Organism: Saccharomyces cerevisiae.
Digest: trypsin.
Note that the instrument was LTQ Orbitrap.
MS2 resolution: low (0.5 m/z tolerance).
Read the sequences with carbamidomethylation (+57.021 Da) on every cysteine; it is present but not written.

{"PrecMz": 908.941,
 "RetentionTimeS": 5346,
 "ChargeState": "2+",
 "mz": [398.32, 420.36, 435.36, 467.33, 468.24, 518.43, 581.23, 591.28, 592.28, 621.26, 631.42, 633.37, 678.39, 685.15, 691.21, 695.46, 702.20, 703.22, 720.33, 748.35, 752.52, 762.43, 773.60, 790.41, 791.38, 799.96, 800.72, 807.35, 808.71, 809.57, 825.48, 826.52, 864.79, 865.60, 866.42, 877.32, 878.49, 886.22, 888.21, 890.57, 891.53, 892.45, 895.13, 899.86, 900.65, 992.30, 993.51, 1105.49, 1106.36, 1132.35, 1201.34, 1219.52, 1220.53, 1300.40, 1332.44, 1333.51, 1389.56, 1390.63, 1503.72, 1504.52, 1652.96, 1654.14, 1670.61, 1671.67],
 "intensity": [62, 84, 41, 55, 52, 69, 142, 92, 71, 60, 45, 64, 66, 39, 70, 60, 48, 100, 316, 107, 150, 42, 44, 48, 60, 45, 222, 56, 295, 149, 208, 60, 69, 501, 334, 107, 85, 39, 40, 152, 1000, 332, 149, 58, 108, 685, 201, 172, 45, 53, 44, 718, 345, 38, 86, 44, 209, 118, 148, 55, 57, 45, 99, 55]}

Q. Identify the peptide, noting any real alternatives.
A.
  SIINGINIDEDDEEIK (very high)

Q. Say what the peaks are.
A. 467.33 = b5-H2O | 518.43 = y4 | 581.23 = b6-NH3 | 633.37 = y5 | 748.35 = y6 | 752.52 = y13++ | 799.96 = y14-H2O++ | 807.35 = b8-H2O | 825.48 = b8 | 826.52 = b8 13C | 865.60 = y15++ | 877.32 = y7 | 899.86 = prec-H2O++ | 992.30 = y8 | 1105.49 = y9 | 1106.36 = y9 13C | 1219.52 = y10 | 1220.53 = y10 13C | 1332.44 = y11 | 1333.51 = y11 13C | 1389.56 = y12 | 1390.63 = y12 13C | 1503.72 = y13 | 1504.52 = y13 13C

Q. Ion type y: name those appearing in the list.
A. y4, y5, y6, y7, y8, y9, y10, y11, y12, y13 and y15.

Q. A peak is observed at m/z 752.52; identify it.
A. The signal at m/z 752.52 is annotated y13++: the last 13 residues (NGINIDEDDEEIK), charge 2+.